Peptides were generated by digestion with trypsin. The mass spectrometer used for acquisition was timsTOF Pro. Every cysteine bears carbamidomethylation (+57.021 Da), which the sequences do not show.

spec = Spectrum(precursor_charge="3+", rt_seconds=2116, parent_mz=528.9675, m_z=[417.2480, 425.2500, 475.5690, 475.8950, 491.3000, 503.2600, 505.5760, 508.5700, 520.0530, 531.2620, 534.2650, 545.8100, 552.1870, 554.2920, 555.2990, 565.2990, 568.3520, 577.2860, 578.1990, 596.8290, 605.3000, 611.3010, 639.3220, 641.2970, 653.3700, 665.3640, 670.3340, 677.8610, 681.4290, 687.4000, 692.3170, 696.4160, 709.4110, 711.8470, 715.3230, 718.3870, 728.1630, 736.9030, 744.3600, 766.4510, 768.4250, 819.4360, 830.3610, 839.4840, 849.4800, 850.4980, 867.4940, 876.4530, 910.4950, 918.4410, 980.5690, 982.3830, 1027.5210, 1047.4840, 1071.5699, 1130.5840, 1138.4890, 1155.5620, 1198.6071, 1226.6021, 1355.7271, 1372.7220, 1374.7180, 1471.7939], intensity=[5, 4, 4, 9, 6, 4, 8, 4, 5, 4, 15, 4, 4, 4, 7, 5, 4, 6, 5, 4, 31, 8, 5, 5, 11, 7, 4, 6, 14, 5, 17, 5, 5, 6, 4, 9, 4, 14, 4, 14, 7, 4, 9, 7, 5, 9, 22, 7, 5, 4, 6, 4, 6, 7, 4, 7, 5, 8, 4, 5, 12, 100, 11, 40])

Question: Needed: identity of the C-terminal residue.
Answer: K = lysine.

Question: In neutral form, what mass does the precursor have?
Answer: (m/z − 1.00728) × 3 = 1583.881 Da.

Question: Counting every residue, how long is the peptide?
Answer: 16 residues in total.

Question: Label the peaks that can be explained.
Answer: 534.2650 = y(5), 605.3000 = y(6) +A, 718.3870 = y(7) +I, 819.4360 = y(8) +T, 876.4530 = y(9) +G, 565.2990 = y(12)(2+) +PGV, 1372.7220 = y(14) +SR, 1471.7939 = y(15) +V, 766.4510 = b(8), 867.4940 = b(9) +T, 980.5690 = b(10) +I, 677.8610 = y(14)-H2O(2+), 849.4800 = b(9)-H2O, 425.2500 = b(9)-H2O(2+)

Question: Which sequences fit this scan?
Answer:
1) LVSRPGVGTIACGVAK (prob. 99%)

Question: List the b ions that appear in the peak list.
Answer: b8, b9 and b10.

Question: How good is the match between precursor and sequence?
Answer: Using the theoretical m/z of 528.9679, one obtains an error of -0.7 ppm.

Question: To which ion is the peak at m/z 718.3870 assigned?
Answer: The signal at m/z 718.3870 is annotated y(7): the last 7 residues (IACGVAK), charge 1+.